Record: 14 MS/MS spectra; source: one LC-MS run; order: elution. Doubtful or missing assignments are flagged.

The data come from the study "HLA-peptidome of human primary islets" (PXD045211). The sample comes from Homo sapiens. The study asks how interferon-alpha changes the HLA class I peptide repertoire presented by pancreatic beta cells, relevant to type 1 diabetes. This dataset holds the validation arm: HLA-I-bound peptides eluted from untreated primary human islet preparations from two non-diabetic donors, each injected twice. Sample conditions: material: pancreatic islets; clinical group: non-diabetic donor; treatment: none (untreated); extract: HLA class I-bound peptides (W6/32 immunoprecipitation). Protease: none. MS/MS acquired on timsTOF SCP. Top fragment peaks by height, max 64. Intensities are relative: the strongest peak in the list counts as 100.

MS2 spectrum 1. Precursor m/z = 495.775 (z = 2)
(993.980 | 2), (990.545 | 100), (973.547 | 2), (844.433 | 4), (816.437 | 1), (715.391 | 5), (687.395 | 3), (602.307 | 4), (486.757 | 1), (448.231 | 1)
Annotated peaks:
- 448.231: b4
- 602.307: b6 +PG
- 715.391: b7 +L
- 844.433: b8 +E
- 816.437: y8-H2O
- 687.395: a7
- 486.757: precursor-H2O²⁺
- 990.545: precursor
Rank 1: RAYGPGLEK
Conf.: 0.90
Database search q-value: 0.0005; Species: Homo sapiens

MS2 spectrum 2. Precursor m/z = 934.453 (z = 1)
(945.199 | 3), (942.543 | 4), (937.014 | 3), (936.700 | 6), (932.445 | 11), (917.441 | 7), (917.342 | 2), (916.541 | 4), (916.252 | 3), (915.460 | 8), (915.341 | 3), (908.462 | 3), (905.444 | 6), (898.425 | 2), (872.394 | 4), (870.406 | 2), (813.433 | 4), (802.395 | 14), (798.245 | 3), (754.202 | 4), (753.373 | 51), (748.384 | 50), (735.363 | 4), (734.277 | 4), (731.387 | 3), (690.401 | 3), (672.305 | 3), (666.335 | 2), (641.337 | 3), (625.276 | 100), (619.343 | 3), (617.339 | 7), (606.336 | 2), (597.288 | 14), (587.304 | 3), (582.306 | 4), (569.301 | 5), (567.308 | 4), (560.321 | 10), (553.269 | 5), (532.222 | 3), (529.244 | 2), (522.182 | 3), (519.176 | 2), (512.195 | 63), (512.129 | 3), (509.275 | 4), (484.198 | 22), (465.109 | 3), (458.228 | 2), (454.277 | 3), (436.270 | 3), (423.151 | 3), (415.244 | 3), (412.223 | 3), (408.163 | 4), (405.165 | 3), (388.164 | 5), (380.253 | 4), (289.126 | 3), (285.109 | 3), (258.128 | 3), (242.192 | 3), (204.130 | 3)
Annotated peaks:
- 560.321: y4
- 617.339: y5 +G
- 748.384: y6 +M
- 512.195: b5
- 625.276: b6 +L
- 753.373: b7 +K
- 735.363: b7-H2O
- 484.198: a5
- 597.288: a6
- 436.270: int GHLK
Rank 1: ADMGHLKY
Conf.: 0.99
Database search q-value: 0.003; Species: Homo sapiens

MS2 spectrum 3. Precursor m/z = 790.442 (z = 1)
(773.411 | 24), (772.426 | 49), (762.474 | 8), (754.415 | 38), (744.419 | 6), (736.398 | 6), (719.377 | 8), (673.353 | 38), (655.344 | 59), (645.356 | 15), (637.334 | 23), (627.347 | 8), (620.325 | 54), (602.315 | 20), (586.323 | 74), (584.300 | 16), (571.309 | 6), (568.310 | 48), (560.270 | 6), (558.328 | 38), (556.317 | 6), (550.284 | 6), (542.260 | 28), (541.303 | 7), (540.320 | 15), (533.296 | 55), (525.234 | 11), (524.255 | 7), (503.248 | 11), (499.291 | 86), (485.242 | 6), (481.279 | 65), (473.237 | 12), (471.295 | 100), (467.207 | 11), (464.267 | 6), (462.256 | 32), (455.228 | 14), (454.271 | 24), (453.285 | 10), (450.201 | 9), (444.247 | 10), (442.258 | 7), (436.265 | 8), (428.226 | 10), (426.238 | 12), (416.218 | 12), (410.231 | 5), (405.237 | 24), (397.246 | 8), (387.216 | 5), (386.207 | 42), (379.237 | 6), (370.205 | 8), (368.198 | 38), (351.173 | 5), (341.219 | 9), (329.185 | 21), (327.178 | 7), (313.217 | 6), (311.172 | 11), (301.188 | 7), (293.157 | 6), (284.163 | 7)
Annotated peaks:
- 405.237: y4
- 462.256: y5 +G
- 329.185: b3 +AEK
- 386.207: b4 +G
- 499.291: b5 +L
- 586.323: b6 +S
- 673.353: b7 +S
- 444.247: y5-H2O
- 368.198: b4-H2O
- 481.279: b5-H2O
- 568.310: b6-H2O
- 655.344: b7-H2O
- 301.188: a3
- 471.295: a5
- 558.328: a6
- 645.356: a7
- 772.426: precursor-H2O
- 773.411: precursor-NH3
- 387.216: b4 13C
Rank 1: AEKGLSSV
Conf.: 0.55
Alternative assignments: GLSAGLSSV (prob. 0.35)
Another sequence also explains some of the peaks.

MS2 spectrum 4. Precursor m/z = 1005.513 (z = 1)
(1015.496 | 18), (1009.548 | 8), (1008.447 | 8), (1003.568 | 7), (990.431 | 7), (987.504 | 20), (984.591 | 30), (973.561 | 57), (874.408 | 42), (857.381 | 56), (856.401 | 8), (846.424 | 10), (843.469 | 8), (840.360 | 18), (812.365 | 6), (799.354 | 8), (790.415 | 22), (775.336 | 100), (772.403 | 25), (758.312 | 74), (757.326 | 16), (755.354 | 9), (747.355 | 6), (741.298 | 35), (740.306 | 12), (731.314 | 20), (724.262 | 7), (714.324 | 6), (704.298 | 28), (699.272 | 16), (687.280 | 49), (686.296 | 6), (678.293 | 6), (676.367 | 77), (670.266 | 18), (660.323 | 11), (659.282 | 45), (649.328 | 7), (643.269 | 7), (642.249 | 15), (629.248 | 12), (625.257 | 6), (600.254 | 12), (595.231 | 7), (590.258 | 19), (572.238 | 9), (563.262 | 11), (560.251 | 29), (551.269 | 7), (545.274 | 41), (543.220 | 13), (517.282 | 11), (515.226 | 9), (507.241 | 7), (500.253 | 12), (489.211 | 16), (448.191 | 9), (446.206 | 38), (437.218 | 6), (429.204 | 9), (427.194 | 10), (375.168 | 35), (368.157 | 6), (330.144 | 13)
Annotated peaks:
- 676.367: y6
- 790.415: y7 +N
- 330.144: b3 +SQN
- 427.194: b4 +P
- 590.258: b5 +Y
- 704.298: b6 +N
- 775.336: b7 +A
- 874.408: b8 +V
- 686.296: b6-H2O
- 687.280: b6-NH3
- 757.326: b7-H2O
- 758.312: b7-NH3
- 856.401: b8-H2O
- 857.381: b8-NH3
- 987.504: precursor-H2O
- 375.168: int NPY
- 446.206: int PYNA
- 489.211: int NPYN
- 545.274: int PYNAV
Rank 1: SQNPYNAVI
Conf.: 0.99
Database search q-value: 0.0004; Species: Homo sapiens

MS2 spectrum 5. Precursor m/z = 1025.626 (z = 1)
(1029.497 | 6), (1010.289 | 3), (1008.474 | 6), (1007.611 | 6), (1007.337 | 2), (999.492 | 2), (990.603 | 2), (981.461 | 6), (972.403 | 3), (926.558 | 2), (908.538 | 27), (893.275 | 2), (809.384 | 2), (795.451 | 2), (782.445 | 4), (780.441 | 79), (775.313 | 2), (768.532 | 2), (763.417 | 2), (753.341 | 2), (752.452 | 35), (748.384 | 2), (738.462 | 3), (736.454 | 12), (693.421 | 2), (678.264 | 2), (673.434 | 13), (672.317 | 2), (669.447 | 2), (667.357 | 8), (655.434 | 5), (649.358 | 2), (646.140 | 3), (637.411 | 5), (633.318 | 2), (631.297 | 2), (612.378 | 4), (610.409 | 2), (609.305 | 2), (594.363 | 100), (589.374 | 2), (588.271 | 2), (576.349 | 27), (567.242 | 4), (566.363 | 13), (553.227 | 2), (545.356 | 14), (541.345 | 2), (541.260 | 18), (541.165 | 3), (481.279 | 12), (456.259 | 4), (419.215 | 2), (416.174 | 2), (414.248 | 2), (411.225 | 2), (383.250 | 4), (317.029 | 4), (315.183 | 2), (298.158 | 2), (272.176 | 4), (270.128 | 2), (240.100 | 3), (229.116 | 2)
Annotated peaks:
- 545.356: y4
- 673.434: y5 +K
- 240.100: b2 +[Gln->pyro-Glu]-QQ
- 481.279: b4 +IK
- 594.363: b5 +L
- 780.441: b6 +W
- 908.538: b7 +K
- 414.248: y3-H2O
- 576.349: b5-H2O
- 763.417: b6-NH3
- 566.363: a5
- 752.452: a6
- 1007.611: precursor-H2O
- 315.183: int WK
- 541.345: int IKLW
Rank 1: [Gln->pyro-Glu]-QQIKLWKV
Conf.: 0.99
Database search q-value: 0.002; Species: Homo sapiens

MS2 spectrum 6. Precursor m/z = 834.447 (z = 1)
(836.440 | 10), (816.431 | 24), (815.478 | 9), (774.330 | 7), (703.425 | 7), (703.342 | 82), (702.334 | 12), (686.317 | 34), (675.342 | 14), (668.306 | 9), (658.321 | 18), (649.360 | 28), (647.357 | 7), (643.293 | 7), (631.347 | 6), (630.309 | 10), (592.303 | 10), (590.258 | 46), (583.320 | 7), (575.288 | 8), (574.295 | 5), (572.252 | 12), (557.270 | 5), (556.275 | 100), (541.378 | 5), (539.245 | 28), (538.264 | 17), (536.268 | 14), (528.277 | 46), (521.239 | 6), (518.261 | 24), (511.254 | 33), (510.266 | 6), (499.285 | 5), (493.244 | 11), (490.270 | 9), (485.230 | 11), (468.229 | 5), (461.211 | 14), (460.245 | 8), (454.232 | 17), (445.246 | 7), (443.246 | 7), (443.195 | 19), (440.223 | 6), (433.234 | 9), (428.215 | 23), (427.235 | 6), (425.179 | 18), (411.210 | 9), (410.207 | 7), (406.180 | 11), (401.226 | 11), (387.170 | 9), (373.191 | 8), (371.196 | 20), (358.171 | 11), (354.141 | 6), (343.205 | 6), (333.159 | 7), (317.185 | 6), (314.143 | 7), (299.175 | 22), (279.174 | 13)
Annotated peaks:
- 279.174: y2 +FI
- 536.268: y5 +EGA
- 649.360: y6 +I
- 299.175: b3 +GQI
- 428.215: b4 +E
- 485.230: b5 +G
- 556.275: b6 +A
- 703.342: b7 +F
- 518.261: y5-H2O
- 631.347: y6-H2O
- 410.207: b4-H2O
- 538.264: b6-H2O
- 539.245: b6-NH3
- 686.317: b7-NH3
- 528.277: a6
- 675.342: a7
- 816.431: precursor-H2O
- 371.196: int QIE
- 557.270: b6 13C
Rank 1: GQIEGAFI
Conf.: 0.90
Alternative assignments: QGLEQFI (prob. 0.05)
Another sequence also explains some of the peaks.
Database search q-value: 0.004; Species: Homo sapiens

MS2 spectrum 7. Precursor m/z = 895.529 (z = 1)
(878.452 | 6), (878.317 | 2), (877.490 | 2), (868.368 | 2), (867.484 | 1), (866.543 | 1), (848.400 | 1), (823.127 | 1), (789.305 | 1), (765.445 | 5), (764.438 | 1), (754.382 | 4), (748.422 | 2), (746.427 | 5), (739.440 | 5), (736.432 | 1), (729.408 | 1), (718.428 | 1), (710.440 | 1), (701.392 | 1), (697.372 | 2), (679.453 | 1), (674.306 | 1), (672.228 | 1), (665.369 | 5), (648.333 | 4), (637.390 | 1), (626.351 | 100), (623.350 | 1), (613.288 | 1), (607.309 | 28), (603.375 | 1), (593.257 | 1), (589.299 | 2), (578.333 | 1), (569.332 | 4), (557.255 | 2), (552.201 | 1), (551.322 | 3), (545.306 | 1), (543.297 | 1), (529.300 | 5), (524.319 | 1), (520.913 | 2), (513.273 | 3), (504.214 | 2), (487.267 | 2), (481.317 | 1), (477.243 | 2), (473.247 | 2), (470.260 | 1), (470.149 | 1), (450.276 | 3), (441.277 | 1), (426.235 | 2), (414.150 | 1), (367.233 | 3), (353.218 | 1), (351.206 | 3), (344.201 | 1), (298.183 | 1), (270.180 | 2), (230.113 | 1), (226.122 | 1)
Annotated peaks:
- 529.300: y5
- 626.351: y6 +P
- 739.440: y7 +I
- 270.180: b3 +GVI
- 367.233: b4 +P
- 578.333: b6 +PN
- 665.369: b7 +S
- 764.438: b8 +V
- 648.333: b7-NH3
- 746.427: b8-H2O
- 736.432: a8
Rank 1: GVIPPNSVL
Conf.: 0.99
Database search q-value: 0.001; Species: Homo sapiens

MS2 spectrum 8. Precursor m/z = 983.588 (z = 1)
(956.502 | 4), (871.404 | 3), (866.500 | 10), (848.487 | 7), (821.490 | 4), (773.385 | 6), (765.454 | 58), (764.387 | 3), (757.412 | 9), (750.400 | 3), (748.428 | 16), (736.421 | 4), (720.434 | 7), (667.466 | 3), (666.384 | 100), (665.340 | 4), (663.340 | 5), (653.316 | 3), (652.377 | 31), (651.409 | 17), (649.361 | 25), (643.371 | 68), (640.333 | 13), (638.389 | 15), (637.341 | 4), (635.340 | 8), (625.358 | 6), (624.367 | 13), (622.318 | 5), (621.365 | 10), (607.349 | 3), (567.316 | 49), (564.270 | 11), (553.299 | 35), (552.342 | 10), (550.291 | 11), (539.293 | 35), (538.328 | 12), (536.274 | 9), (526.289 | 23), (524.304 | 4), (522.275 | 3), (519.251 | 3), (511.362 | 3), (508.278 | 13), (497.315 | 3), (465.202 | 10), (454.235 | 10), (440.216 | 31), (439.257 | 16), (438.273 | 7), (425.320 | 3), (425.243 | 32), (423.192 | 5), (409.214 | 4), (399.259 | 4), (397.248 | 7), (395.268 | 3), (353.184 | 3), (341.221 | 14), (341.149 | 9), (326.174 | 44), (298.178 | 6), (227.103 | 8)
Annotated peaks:
- 643.371: y6
- 757.412: y7 +N
- 341.221: b3 +ILN
- 438.273: b4 +P
- 567.316: b5 +E
- 666.384: b6 +V
- 765.454: b7 +V
- 866.500: b8 +T
- 399.259: y4-H2O
- 625.358: y6-H2O
- 550.291: b5-NH3
- 649.361: b6-NH3
- 748.428: b7-NH3
- 848.487: b8-H2O
- 638.389: a6
- 227.103: int PE
- 326.174: int PEV
- 341.149: int NPE
- 425.243: int PEVV
- 440.216: int NPEV
- 454.235: int LNPE
- 526.289: int PEVVT
Rank 1: ILNPEVVTV
Conf.: 0.99
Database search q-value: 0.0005; Species: Homo sapiens

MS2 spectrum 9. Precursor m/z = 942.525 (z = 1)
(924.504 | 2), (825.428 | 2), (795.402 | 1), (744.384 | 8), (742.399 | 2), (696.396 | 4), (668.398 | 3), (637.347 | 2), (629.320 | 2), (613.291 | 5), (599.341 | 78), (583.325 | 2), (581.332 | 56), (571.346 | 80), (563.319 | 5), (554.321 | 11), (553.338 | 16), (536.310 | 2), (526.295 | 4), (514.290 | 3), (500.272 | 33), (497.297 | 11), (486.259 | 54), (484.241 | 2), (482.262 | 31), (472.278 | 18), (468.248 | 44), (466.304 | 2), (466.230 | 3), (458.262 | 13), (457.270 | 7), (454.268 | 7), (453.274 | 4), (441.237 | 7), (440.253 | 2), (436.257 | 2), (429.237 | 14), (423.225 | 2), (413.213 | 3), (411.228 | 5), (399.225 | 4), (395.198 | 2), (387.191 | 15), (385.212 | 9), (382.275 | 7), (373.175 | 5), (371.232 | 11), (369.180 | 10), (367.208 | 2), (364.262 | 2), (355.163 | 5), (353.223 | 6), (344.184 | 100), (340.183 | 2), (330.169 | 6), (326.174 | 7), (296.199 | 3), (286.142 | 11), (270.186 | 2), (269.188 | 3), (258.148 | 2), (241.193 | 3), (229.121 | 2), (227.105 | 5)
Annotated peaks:
- 344.184: y3 +PEV
- 457.270: y4 +I
- 514.290: y5 +G
- 629.320: y6 +D
- 742.399: y7 +L
- 429.237: b4
- 486.259: b5 +G
- 599.341: b6 +I
- 696.396: b7 +P
- 825.428: b8 +E
- 229.121: y2-H2O
- 326.174: y3-H2O
- 411.228: b4-H2O
- 468.248: b5-H2O
- 581.332: b6-H2O
- 458.262: a5
- 571.346: a6
- 668.398: a7
- 924.504: precursor-H2O
- 227.105: int PE
- 286.142: int LDG
- 330.169: int TLD
- 340.183: int IPE
- 387.191: int TLDG
- 399.225: int LDGI
Rank 1: VTLDGIPEV
Conf.: 0.98
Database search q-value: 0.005; Species: Homo sapiens

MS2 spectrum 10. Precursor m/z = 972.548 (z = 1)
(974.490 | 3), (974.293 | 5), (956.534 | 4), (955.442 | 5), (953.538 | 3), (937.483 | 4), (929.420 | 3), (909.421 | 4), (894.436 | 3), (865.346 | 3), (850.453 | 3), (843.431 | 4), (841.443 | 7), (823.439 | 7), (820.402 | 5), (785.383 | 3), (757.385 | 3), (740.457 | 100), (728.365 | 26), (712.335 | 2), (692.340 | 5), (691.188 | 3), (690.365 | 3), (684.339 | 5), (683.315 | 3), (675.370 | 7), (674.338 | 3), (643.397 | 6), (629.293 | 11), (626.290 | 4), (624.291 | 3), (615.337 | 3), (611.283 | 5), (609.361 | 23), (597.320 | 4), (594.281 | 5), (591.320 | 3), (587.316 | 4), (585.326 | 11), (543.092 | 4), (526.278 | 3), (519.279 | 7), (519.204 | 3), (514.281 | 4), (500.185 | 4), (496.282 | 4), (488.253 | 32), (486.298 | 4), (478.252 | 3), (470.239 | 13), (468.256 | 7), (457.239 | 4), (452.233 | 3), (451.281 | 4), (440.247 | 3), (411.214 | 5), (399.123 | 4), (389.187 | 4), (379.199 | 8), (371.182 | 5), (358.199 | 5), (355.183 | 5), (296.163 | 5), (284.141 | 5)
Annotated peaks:
- 643.397: y6
- 740.457: y7 +P
- 629.293: b6
- 728.365: b7 +V
- 841.443: b8 +I
- 611.283: b6-H2O
- 823.439: b8-H2O
- 296.163: int PPT
- 609.361: int PPTTVI
Rank 1: TMPPTTVIL
Conf.: 0.99
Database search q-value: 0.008; Species: Homo sapiens

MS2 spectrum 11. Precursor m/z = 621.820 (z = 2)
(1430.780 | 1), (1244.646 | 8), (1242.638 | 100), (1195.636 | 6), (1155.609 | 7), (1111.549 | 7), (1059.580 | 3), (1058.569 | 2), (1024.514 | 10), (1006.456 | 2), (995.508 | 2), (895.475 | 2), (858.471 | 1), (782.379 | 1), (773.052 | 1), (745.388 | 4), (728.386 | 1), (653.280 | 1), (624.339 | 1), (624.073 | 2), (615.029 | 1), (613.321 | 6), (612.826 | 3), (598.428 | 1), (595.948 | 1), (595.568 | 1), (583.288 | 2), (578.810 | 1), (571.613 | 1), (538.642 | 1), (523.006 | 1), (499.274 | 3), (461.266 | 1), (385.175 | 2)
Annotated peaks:
- 461.266: y4
- 745.388: y6 +FH
- 858.471: y7 +L
- 1058.569: y9 +AE
- 1155.609: y10 +P
- 385.175: b4
- 782.379: b7 +LFH
- 895.475: b8 +L
- 1024.514: b9 +E
- 1111.549: b10 +S
- 612.826: precursor-H2O²⁺
- 613.321: precursor-NH3²⁺
- 1242.638: precursor
Rank 1: SPAELFHLESL
Conf.: 0.99
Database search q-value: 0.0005; Species: Homo sapiens

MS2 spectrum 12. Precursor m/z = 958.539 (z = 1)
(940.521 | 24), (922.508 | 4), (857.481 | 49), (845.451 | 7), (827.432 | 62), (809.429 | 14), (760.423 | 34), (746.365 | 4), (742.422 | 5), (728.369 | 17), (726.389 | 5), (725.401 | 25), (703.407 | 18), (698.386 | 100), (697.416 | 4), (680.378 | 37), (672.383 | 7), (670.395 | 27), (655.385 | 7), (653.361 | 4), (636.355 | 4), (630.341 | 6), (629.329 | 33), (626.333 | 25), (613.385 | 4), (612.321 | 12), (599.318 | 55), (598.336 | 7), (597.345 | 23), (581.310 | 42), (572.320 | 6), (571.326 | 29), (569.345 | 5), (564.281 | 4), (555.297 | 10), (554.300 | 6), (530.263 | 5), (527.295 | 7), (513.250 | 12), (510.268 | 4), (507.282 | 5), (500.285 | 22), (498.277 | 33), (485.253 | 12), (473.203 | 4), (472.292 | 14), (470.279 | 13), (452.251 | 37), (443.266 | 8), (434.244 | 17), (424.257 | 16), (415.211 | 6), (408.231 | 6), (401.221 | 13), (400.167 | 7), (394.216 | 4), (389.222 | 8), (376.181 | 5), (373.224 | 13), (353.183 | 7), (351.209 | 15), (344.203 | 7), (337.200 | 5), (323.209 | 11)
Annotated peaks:
- 507.282: y4
- 703.407: y6 +PV
- 760.423: y7 +G
- 857.481: y8 +P
- 353.183: b4
- 452.251: b5 +V
- 599.318: b6 +F
- 698.386: b7 +V
- 827.432: b8 +E
- 742.422: y7-H2O
- 434.244: b5-H2O
- 581.310: b6-H2O
- 680.378: b7-H2O
- 809.429: b8-H2O
- 424.257: a5
- 571.326: a6
- 670.395: a7
- 940.521: precursor-H2O
- 344.203: int PVF
- 351.209: int PGPV
- 376.181: int FVE
- 401.221: int GPVF
- 443.266: int PVFV
- 498.277: int PGPVF
- 597.345: int PGPVFV
- 572.320: a6 13C
Rank 1: TPGPVFVEL
Conf.: 0.99
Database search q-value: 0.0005; Species: Homo sapiens

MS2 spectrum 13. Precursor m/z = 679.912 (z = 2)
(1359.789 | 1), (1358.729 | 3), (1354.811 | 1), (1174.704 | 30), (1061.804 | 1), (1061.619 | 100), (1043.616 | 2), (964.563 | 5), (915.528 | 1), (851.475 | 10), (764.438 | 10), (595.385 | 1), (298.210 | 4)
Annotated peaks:
- 764.438: y6
- 851.475: y7 +S
- 964.563: y8 +L
- 1061.619: y9 +P
- 1174.704: y10 +L
- 298.210: b3 +ALL
- 595.385: b6 +PLS
- 1043.616: y9-H2O
Rank 1: ALLPLSPYLMLK
Conf.: 0.90
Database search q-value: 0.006; Species: Homo sapiens

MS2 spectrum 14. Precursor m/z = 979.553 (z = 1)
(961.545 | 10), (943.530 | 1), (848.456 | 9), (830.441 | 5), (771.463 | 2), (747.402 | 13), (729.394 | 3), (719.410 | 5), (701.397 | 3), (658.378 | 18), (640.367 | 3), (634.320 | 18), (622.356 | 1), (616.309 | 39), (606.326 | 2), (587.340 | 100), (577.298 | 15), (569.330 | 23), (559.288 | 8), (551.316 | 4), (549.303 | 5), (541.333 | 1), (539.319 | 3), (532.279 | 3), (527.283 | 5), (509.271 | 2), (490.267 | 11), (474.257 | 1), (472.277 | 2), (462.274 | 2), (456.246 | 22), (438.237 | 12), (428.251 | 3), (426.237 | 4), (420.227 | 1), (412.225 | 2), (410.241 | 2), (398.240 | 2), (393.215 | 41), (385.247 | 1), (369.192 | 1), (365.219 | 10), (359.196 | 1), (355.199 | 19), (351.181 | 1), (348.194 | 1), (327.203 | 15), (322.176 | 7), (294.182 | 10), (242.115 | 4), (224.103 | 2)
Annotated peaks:
- 587.340: y6
- 658.378: y7 +A
- 771.463: y8 +L
- 322.176: b3 +[Gln->pyro-Glu]-QPL
- 393.215: b4 +A
- 490.267: b5 +P
- 577.298: b6 +S
- 634.320: b7 +G
- 747.402: b8 +L
- 848.456: b9 +T
- 385.247: y4-H2O
- 472.277: y5-H2O
- 569.330: y6-H2O
- 640.367: y7-H2O
- 559.288: b6-H2O
- 616.309: b7-H2O
- 729.394: b8-H2O
- 830.441: b9-H2O
- 294.182: a3
- 365.219: a4
- 462.274: a5
- 549.303: a6
- 606.326: a7
- 719.410: a8
- 961.545: precursor-H2O
- 224.103: int PSG-H2O
- 242.115: int PSG
- 355.199: int PSGL
- 359.196: int SGLT
- 456.246: int PSGLT
Rank 1: [Gln->pyro-Glu]-QPLAPSGLTL
Conf.: 0.99
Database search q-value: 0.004; Species: Homo sapiens